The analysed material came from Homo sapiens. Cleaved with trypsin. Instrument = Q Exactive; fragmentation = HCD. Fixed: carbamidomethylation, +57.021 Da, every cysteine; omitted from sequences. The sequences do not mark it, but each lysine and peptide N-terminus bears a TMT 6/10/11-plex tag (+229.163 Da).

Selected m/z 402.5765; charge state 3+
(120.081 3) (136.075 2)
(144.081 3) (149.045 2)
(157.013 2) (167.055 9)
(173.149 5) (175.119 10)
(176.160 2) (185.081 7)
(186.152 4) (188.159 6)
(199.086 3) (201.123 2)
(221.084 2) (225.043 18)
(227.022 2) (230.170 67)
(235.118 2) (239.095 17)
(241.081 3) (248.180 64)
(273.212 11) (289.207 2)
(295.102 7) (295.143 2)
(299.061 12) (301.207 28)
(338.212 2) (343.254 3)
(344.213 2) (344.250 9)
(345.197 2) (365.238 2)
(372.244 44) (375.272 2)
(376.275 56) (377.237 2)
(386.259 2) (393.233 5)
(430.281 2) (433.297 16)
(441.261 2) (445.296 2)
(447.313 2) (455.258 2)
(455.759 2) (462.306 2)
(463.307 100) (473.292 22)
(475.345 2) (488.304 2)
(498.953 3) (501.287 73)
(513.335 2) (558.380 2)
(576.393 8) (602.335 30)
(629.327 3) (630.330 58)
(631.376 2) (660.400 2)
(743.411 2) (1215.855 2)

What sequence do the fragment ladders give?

The precursor appears at m/z 402.5765 with charge 3+; its neutral mass is 1204.708 Da.

Stepping through the y ions from the C-terminus, beginning from water plus a proton (19.018):
y1 376.275: +357.257 = K(+229.16)
y2 463.307: +87.032 = S
y3 576.393: +113.086 = L/I
Interval from the last y ion to the full peptide (MH+): 629.32 = a gap, left open

The b-ion series, read from the N-terminus, with a start of 1.007 (one proton):
b1 301.207: +300.200 = A with the terminal +229.16
b2 372.244: +71.037 = A
b3 501.287: +129.043 = E
b4 630.330: +129.043 = E
b5 743.411: +113.081 = L/I
MH+ less water exceeds the last b ion by 444.29, corresponding to a gap that may be K(+229.16) + S (this step gives no order)

The match is AAEELSK (calculated mass 1204.707 Da). Caveat: nothing in these steps tells L from I.

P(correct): 99%
Peak annotations:
201.12 internal-LS
230.17 cleaved tag
273.21 a1
301.21 b1
344.21 y4-H2O++
344.25 a2
372.24 b2
376.28 y1
445.30 y2-H2O
463.31 y2
473.29 a3
501.29 b3
558.38 y3-H2O
576.39 y3
602.34 a4
630.33 b4
743.41 b5